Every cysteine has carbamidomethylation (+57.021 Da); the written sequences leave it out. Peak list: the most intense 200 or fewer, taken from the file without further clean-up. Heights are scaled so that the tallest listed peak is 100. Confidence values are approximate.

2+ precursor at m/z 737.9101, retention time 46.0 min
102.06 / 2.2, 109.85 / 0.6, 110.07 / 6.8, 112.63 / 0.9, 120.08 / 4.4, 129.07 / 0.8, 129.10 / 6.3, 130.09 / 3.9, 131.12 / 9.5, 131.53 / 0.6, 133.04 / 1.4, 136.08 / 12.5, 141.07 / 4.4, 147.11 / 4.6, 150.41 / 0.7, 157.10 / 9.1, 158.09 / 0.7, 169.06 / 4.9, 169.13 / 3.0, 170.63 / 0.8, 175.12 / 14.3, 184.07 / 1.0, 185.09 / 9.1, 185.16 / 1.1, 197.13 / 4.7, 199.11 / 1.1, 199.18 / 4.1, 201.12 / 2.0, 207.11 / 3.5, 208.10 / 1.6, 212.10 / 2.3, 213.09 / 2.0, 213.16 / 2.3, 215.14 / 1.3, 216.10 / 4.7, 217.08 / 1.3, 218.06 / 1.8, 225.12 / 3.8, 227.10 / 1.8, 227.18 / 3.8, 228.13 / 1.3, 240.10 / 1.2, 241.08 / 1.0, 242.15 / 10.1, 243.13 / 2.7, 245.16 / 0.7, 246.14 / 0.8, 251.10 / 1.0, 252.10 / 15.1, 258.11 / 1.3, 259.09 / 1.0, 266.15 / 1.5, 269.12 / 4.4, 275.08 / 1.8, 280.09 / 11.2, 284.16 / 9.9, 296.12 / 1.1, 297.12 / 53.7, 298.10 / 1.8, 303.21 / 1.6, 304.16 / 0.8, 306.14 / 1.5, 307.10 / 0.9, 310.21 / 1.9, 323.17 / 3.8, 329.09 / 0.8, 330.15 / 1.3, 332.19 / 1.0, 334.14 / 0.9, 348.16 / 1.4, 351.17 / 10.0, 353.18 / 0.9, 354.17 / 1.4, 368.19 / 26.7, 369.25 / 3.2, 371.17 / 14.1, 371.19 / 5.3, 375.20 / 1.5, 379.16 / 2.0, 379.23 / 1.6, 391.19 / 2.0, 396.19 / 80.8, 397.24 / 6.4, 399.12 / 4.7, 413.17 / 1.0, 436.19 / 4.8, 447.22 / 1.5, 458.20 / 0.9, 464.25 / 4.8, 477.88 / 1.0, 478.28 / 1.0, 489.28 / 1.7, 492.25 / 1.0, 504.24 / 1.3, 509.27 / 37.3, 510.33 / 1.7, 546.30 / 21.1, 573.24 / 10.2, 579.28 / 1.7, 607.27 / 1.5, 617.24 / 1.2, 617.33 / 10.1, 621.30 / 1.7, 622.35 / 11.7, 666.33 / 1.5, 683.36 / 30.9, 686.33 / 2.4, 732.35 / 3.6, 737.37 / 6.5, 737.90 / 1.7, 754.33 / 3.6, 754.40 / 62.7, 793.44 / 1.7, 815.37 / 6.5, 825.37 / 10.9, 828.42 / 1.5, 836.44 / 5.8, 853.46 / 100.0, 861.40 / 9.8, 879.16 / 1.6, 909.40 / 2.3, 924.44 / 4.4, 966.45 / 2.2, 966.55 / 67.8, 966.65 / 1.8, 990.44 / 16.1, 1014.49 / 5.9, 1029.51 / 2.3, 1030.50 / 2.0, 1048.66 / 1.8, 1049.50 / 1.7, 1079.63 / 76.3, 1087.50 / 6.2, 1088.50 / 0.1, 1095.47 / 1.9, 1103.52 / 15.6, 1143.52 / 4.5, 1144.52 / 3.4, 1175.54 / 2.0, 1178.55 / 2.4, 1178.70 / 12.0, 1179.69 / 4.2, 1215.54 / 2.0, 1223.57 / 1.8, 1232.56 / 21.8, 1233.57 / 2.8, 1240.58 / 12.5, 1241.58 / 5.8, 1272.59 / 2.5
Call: TIFFLSFPFLSR
Confidence: likely, 75%
Observed mass: 1473.806 Da
Labelled peaks: 120.08 (immonium F); 158.09 (y_1-NH3+); 175.12 (y_1+); 197.13 (b_2-H2O+); 215.14 (b_2+); 375.20 (y_6-NH3++); 509.27 (b_4+); 622.35 (b_5+); 737.90 (parent++); 836.44 (y_7-NH3+); 853.46 (y_7+); 966.55 (y_8+)
Another precursor seems to contribute: IQELEEDLEAER/2 at m/z 737.35, with 242.15 (b_2+); 304.16 (y_2+); 371.19 (b_3+); 504.24 (y_4+); 617.33 (y_5+); 732.35 (y_6+); 861.40 (y_7+); 990.44 (y_8+); 1103.52 (y_9+); 1232.56 (y_10+)

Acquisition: Organism: Schistosoma mansoni. Experimental condition: material: esophageal fragment; time: adult, 45 days after mouse infection. The digesting enzyme was trypsin.